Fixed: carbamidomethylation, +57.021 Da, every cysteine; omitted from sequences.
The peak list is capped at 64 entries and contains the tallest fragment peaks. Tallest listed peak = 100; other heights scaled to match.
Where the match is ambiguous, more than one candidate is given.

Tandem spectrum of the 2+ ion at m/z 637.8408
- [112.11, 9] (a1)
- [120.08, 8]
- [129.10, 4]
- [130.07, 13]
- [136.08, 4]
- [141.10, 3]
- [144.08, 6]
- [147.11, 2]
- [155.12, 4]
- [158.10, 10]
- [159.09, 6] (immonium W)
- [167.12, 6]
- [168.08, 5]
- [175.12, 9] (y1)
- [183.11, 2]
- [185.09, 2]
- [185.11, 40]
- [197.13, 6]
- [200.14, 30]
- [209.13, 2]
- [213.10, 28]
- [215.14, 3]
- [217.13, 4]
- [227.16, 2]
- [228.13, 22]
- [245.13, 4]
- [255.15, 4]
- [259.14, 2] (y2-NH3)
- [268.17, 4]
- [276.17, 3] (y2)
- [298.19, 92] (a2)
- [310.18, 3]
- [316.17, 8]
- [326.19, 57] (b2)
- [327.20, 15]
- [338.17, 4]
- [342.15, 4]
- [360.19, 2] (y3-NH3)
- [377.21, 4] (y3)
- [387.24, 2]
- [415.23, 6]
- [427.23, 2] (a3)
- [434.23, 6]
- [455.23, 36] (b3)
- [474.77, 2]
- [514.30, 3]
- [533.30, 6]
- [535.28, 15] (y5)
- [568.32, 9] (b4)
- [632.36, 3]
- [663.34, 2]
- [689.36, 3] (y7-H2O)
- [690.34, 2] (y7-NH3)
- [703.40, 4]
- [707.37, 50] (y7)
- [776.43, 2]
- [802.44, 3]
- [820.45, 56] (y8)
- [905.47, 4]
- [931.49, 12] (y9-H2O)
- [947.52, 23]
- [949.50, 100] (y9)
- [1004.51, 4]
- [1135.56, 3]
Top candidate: [Delta:H(2)C(2)]-LWELATGTTTR
Confidence: fairly confident, 90%
Next best: -
Modifications: an acetaldehyde adduct on the N-terminus
Precursor error: +0.3 ppm
Bonds covered: 7 of 10
From protein: Uncharacterized protein (FUG_LOCUS179154, A0A2H3H159)
Observed mass: 1273.667 Da
Order not fixed by the main ion series: L1-W2, A5-T6, G7-T8

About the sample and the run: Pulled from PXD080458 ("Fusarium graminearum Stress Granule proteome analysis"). The sample was taken from Fusarium graminearum. Protease: trypsin. Data were collected on Q Exactive.